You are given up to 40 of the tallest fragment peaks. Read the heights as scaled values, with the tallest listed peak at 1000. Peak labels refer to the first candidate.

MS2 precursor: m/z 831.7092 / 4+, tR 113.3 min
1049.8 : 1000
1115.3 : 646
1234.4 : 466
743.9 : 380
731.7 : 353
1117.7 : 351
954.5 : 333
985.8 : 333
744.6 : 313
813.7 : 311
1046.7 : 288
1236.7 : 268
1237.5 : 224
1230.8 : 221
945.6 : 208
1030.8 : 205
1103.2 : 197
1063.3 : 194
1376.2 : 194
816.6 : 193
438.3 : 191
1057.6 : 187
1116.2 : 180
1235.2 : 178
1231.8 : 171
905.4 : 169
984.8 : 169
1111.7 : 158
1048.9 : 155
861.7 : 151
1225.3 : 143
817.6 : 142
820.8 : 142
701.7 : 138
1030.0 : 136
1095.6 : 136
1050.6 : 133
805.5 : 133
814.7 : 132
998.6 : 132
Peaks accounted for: 438.3 y4; 744.6 y7 +GIK[+8.0142]; 985.8 y18 2+; 1049.8 y20 2+ +GA; 1115.3 y21 2+ +M; 743.9 y21 3+; 1236.7 y23 2+ +NE; 905.4 y25 3+ +LQ; 954.5 y26 3+ +F; 1063.3 y29 3+ +VID; 1095.6 b9; 998.6 b17 2+; 1111.7 b19 2+ +PE; 1234.4 b22 2+ +TSG; 1376.2 b25 2+ +IGI; 1225.3 b22-H2O 2+; 1057.6 b29 3+ or y29-H2O 3+
ID: K[+8.0142]VIDFLQNEMGATNIR[+10.0083]FPETSGIGIK[+8.0142]PVSK[+8.0142] (confidence 0.99)
Calculated mass: 3322.8049 Da
Precursor mass error: +0.8 ppm
Intensity explained: 54%
Backbone bonds with an ion: 13 of 29
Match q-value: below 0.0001
Protein match: Isocitrate dehydrogenase [NADP] (icd, P65099)

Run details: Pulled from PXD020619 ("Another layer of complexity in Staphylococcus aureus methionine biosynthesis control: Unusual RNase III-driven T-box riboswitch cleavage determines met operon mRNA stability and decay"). The biological source of the sample is Staphylococcus aureus subsp. aureus str. Newman. The digest was prepared with trypsin. Method used for fragmentation: CID. The fragment scans are low resolution (about ±0.5 m/z).